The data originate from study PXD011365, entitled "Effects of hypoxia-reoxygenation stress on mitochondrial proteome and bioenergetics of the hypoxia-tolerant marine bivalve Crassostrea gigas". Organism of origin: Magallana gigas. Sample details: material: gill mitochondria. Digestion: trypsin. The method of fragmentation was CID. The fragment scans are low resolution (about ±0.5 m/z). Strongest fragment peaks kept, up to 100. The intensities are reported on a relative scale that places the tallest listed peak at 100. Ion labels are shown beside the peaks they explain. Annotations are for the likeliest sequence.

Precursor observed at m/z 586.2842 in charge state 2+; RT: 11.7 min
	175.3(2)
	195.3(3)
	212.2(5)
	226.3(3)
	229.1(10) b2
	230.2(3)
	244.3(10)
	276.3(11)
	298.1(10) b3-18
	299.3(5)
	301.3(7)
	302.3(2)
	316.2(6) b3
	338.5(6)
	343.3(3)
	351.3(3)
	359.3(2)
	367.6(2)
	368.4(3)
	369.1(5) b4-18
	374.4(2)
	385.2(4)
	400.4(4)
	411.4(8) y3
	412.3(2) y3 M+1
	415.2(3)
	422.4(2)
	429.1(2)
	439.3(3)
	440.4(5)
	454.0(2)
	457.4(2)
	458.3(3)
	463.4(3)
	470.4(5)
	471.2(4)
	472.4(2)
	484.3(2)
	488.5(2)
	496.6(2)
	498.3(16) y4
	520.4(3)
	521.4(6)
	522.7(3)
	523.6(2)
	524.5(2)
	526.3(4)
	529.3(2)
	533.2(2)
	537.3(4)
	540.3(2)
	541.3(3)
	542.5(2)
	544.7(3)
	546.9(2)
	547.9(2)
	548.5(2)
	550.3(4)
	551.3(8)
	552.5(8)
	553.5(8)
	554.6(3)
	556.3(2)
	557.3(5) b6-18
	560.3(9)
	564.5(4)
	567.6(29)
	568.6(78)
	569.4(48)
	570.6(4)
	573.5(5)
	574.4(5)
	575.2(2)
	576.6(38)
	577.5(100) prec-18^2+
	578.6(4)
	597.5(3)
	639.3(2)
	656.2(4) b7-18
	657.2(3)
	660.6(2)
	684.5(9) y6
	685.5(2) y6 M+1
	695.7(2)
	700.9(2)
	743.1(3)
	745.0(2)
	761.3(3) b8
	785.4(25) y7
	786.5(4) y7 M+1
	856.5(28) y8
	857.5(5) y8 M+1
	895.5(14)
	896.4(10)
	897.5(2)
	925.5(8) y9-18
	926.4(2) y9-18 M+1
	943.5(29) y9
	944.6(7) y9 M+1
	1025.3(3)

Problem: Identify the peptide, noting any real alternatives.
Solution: {"NNSATSVSYTK": "near certain"}

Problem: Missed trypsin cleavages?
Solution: There are none.

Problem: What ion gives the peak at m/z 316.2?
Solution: m/z 316.2, ion b3, the first 3 residues (NNS), charge 1+.